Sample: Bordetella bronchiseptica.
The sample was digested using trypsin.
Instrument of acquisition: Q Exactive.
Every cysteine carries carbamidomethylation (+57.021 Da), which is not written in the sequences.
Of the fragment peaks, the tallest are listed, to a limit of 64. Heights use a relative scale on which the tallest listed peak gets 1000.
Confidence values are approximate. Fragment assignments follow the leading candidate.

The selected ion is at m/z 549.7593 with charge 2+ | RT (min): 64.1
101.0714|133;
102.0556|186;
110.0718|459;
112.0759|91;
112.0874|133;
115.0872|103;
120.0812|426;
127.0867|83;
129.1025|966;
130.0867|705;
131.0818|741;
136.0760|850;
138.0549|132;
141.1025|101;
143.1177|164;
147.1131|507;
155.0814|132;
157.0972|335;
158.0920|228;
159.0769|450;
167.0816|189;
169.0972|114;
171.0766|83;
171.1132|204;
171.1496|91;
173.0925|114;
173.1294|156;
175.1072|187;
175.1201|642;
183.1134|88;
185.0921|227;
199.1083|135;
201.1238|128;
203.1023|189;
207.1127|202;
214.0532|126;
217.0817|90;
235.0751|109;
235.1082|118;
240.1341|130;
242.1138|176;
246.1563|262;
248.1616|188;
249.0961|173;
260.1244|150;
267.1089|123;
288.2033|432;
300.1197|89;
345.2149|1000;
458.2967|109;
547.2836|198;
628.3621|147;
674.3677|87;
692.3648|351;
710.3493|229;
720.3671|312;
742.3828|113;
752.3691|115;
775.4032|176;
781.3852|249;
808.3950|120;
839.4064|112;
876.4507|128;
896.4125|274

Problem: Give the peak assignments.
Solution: 112.0874 is imm R-NH3 | 136.0760 is imm Y | 158.0920 is y1-NH3 | 175.1072 is a2 | 175.1201 is y1 | 185.0921 is b2-H2O | 203.1023 is b2 | 288.2033 is y2 | 300.1197 is b3-H2O | 547.2836 is y5 | 710.3493 is y6 | 781.3852 is y7 | 896.4125 is y8

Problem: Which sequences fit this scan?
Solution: TTDAYSDGLR (high)